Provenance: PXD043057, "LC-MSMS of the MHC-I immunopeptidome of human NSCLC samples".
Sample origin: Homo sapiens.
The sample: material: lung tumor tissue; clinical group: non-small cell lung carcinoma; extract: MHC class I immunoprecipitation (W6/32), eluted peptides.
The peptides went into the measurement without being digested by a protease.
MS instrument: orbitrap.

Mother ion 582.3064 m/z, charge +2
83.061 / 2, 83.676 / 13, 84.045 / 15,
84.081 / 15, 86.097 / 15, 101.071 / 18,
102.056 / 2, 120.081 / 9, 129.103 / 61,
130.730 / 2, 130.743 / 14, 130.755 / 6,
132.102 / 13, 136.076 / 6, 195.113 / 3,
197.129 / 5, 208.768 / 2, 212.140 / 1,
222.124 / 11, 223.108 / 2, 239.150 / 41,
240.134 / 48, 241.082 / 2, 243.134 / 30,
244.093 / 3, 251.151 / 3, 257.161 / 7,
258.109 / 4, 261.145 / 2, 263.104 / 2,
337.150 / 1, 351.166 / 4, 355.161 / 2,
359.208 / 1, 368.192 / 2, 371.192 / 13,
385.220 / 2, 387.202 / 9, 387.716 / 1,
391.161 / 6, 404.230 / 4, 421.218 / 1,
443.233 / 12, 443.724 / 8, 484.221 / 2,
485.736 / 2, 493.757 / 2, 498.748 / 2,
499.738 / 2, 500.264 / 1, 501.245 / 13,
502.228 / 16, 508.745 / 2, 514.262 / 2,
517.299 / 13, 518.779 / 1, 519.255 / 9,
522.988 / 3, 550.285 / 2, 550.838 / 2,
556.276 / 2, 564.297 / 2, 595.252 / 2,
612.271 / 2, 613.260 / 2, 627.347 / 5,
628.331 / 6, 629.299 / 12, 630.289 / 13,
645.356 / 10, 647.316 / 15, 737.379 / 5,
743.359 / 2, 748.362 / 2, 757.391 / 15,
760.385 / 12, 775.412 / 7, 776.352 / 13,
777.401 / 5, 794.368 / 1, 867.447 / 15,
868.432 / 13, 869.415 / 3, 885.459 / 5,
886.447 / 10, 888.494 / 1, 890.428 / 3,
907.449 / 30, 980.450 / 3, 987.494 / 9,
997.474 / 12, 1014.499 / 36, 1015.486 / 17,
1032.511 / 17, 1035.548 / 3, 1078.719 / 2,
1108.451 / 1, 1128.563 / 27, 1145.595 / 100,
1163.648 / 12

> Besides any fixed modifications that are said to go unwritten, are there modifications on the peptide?
None.

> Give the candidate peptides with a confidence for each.
QKFDQKQEL
Match probability: 99%

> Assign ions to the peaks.
84.045 = imm. E-18, 84.081 = imm. K-17, 86.097 = imm. L/I, 101.071 = a_1, 102.056 = imm. E, 120.081 = imm. F, 132.102 = y_1, 239.150 = b_2-18, 240.134 = b_2-17, 243.134 = y_2-18, 244.093 = DQ internal, 257.161 = b_2, 258.109 = QE internal, 261.145 = y_2, 263.104 = FD internal, 371.192 = y_3-18, 385.220 = QKQ internal, 387.202 = b_3-17, 391.161 = FDQ internal, 404.230 = b_3, 443.233 = b_7-18^2, 443.724 = b_7-17^2, 501.245 = b_4-18, 502.228 = b_4-17, 514.262 = QKQE internal, 517.299 = y_4, 519.255 = b_4, 627.347 = y_5-18, 628.331 = y_5-17, 629.299 = b_5-18, 630.289 = b_5-17, 645.356 = y_5, 647.316 = b_5, 743.359 = y_6-17, 760.385 = y_6, 775.412 = b_6, 885.459 = b_7-18, 886.447 = b_7-17, 890.428 = y_7-17, 907.449 = y_7, 1014.499 = b_8-18, 1015.486 = b_8-17, 1032.511 = b_8, 1035.548 = y_8